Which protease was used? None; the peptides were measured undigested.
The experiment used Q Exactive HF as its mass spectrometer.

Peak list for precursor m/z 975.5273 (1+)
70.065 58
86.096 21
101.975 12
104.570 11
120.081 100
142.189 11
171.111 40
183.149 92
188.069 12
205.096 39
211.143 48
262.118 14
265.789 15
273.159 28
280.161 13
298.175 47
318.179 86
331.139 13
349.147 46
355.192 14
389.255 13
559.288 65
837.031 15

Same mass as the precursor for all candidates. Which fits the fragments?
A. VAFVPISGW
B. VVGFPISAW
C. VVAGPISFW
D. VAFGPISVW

A fits best.

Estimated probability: 99%
Fragment annotation:
* 70.065 = P immonium
* 86.096 = L/I immonium
* 120.081 = F immonium
* 171.111 = b2
* 183.149 = int(PI-CO)
* 205.096 = y1
* 211.143 = int(PI)
* 262.118 = y2
* 298.175 = int(PIS)
* 318.179 = b3
* 331.139 = y3-H2O
* 349.147 = y3
* 559.288 = y5